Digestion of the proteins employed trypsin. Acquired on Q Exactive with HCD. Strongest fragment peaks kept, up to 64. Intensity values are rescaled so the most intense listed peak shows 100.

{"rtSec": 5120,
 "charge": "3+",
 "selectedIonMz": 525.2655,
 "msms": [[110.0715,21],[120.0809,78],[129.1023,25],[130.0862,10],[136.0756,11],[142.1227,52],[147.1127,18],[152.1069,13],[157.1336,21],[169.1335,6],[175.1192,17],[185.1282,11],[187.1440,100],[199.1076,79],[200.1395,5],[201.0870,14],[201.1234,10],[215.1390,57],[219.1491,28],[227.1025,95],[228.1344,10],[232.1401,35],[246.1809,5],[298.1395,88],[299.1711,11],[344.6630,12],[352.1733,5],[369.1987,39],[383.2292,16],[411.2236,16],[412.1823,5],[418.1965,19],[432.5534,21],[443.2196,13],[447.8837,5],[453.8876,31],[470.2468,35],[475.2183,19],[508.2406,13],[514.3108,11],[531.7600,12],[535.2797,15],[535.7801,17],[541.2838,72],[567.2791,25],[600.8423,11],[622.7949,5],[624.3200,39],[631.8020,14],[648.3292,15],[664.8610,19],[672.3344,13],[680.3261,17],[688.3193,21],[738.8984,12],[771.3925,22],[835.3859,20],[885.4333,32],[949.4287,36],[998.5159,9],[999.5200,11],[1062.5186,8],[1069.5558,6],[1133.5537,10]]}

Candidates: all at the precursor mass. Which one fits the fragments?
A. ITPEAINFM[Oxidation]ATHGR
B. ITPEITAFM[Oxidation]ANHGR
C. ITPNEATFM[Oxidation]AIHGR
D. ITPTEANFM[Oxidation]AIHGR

(A)

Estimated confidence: almost certain
Explained peaks:
mz,ion
175.1192,y1
232.1401,y2
369.1987,y3
470.2468,y4
541.2838,y5
688.3193,y6
344.6630,y6++
835.3859,y7
418.1965,y7++
949.4287,y8
475.2183,y8++
1062.5186,y9
531.7600,y9++
1133.5537,y10
567.2791,y10++
631.8020,y11++
680.3261,y12++
453.8876,y12+++
215.1390,b2
352.1733,y3-NH3
624.3200,y6-CH4SO
771.3925,y7-CH4SO
885.4333,y8-CH4SO
443.2196,y8-CH4SO++
998.5159,y9-CH4SO
1069.5558,y10-CH4SO
535.2797,y10-CH4SO++
622.7949,y11-H2O++
648.3292,y12-CH4SO++
187.1440,a2
157.1336,int AI-CO
185.1282,int AI
199.1076,int TP
200.1395,int IN-CO
201.0870,int EA
227.1025,int PE
228.1344,int IN
298.1395,int PEA
299.1711,int AIN
411.2236,int PEAI
672.3344,int PEAINF
110.0715,imm. H
120.0809,imm. F
535.7801,y10-CH4SO++ 13C
999.5200,y9-CH4SO 13C